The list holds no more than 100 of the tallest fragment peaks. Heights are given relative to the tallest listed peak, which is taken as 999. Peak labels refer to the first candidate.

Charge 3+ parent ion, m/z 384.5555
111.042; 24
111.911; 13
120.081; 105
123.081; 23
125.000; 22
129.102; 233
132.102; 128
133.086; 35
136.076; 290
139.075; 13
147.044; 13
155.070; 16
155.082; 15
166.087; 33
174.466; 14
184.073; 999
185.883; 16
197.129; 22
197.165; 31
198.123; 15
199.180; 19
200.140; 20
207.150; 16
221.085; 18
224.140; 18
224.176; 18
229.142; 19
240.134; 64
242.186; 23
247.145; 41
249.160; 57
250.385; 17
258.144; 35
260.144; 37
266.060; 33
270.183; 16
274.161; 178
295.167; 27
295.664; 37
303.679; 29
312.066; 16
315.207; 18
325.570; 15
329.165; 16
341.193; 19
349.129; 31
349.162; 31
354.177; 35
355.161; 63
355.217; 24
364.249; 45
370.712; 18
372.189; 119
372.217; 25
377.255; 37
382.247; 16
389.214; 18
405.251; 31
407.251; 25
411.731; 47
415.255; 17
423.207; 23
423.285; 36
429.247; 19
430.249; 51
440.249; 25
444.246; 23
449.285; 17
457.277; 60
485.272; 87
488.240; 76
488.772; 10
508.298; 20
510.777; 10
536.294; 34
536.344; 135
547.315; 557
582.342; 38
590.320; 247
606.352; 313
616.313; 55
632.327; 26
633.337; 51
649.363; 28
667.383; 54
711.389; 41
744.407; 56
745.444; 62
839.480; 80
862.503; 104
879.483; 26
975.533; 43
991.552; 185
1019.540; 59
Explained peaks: 132.102 y(1), 136.076 imm Y, 240.134 b(2)-H2O, 258.144 b(2), 295.167 y(2), 354.177 b(3)-H2O, 355.161 b(3)-NH3, 372.189 b(3), 405.251 int. KLY, 429.247 b(7)++, 457.277 a(4), 485.272 b(4), 510.777 b(8)++, 536.294 int. MKLY, 536.344 y(4), 616.313 b(5), 667.383 y(5), 744.407 b(6), 839.480 b(7)-H2O
Possible identities:
#1 KENIMKLYL	0.99
Formula: C53H90N12O14S
Monoisotopic mass: 1150.6420 Da
Intensity explained: 23%
From protein: TRPM8 channel-associated factor 1 (TCAF1, Q9Y4C2)
Position in protein: 907-915
Precursor neutral mass: 1150.645 Da

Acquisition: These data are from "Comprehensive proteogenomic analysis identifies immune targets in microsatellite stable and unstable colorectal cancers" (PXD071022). The sample comes from Homo sapiens. Conditions of this sample: material: primary tumor tissue (large intestine); clinical group: colorectal adenocarcinoma; extract: HLA class I peptides (W6/32 immunoprecipitation). The samples were not digested with a protease. MS/MS acquired on Orbitrap Ascend.